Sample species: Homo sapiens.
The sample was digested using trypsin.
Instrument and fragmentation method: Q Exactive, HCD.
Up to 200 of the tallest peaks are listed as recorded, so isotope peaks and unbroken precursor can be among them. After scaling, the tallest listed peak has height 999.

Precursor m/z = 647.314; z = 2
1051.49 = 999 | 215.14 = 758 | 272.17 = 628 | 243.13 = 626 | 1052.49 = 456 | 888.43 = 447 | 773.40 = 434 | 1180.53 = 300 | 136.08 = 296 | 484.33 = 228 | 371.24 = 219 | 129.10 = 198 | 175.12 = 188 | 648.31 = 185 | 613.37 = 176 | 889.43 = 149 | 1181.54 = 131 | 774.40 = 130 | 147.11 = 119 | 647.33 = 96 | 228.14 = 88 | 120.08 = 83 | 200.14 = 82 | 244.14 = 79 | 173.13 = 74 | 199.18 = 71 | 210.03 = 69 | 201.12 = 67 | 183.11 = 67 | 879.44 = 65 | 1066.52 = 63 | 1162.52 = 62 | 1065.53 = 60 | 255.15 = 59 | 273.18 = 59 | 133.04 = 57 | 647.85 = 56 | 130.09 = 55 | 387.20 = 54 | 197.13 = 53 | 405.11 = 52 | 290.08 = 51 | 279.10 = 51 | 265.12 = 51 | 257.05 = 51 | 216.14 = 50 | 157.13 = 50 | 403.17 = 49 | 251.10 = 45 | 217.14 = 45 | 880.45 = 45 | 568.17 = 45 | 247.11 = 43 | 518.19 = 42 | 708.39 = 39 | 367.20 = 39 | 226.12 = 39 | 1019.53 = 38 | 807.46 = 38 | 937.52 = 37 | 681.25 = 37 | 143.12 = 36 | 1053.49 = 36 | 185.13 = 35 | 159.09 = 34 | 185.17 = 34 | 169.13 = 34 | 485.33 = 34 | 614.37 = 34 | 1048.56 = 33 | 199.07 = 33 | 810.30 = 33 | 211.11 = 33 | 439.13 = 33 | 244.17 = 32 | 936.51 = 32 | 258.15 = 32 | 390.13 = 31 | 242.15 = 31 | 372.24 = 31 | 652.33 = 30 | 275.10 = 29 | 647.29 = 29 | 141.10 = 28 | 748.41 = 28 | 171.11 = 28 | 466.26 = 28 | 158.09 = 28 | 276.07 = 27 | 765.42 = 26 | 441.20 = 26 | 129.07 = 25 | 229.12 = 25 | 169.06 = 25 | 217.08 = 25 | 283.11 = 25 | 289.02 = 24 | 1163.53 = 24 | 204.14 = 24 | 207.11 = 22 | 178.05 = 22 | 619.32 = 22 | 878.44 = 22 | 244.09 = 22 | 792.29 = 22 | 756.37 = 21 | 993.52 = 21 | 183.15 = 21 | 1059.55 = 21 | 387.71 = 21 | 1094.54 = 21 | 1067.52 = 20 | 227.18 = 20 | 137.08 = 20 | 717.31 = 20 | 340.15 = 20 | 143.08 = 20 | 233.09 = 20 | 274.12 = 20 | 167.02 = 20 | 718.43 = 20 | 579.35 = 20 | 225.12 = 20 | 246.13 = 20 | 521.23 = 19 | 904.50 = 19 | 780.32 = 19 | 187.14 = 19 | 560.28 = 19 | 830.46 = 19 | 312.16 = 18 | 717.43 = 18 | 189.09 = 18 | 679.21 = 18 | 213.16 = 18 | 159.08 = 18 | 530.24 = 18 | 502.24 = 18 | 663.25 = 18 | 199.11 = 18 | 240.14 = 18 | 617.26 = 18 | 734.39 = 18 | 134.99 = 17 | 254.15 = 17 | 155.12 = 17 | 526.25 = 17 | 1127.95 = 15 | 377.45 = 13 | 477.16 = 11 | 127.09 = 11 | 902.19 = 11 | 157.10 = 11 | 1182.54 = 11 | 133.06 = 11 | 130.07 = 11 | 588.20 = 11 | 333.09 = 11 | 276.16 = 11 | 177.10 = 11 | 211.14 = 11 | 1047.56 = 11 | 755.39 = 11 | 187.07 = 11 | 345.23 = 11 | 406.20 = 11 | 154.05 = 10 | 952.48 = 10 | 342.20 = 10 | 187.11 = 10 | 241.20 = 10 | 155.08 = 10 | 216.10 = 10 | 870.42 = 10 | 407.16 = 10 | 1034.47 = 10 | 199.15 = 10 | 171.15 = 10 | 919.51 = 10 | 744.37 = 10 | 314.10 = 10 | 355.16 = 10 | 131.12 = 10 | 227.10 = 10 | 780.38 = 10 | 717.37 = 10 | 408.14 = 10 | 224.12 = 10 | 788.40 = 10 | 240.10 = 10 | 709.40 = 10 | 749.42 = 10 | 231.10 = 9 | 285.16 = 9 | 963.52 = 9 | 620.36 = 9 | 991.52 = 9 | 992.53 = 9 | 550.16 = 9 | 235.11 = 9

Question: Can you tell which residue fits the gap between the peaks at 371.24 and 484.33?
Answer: For a gap of 113.09, the match is leucine or isoleucine (L/I), with residue mass 113.08.

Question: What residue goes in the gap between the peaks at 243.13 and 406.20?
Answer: The residue mass of tyrosine (Y) is 163.06, which matches the gap of 163.07.

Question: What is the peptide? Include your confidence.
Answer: IEYDC(cam)ELVPR (confidence 0.99)

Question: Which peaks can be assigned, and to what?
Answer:
| m/z | ion |
|---|---|
| 133.04 | imm. C(cam) |
| 136.08 | imm. Y |
| 137.08 | imm. Y+i |
| 158.09 | y1-NH3 |
| 169.13 | int(VP-CO) |
| 175.12 | y1 |
| 185.17 | int(LV-CO) |
| 197.13 | int(VP) |
| 213.16 | int(LV) |
| 215.14 | a2 |
| 216.14 | a2+i |
| 225.12 | b2-H2O |
| 243.13 | b2 |
| 244.14 | b2+i |
| 251.10 | int(YD-CO) |
| 255.15 | y2-NH3 |
| 272.17 | y2 |
| 273.18 | y2+i |
| 276.07 | int(DC(cam)) |
| 279.10 | int(YD) |
| 290.08 | int(C(cam)E) |
| 342.20 | int(ELV) |
| 371.24 | y3 |
| 372.24 | y3+i |
| 387.20 | y6²⁺ |
| 387.71 | y6²⁺+i |
| 390.13 | int(EYD-H2O) |
| 403.17 | int(C(cam)EL) |
| 405.11 | int(DC(cam)E) |
| 406.20 | b3 |
| 408.14 | int(EYD) |
| 439.13 | int(YDC(cam)) |
| 484.33 | y4 |
| 485.33 | y4+i |
| 502.24 | int(C(cam)ELV) |
| 518.19 | int(DC(cam)EL) |
| 521.23 | b4 |
| 526.25 | y8²⁺ |
| 568.17 | int(EYDC(cam)) |
| 613.37 | y5 |
| 614.37 | y5+i |
| 663.25 | b5-H2O |
| 681.25 | b5 |
| 755.39 | y6-H2O |
| 756.37 | y6-NH3 |
| 773.40 | y6 |
| 774.40 | y6+i |
| 792.29 | b6-H2O |
| 810.30 | b6 |
| 870.42 | y7-H2O |
| 888.43 | y7 |
| 889.43 | y7+i |
| 1051.49 | y8 |
| 1052.49 | y8+i |
| 1053.49 | y8+2i |
| 1162.52 | y9-H2O |
| 1163.53 | y9-H2O+i |
| 1180.53 | y9 |
| 1181.54 | y9+i |
| 1182.54 | y9+2i |

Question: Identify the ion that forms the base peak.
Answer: The ion at m/z 1051.49 is y8, corresponding to the last 8 residues (YDCELVPR), charge 1+.

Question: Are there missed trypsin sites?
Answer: No, none.

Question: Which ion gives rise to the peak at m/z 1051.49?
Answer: m/z 1051.49 represents y8, namely the last 8 residues (YDCELVPR), charge 1+.

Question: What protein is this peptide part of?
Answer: Protein RCC2 (RCC2, Q9P258), residues 301 to 310.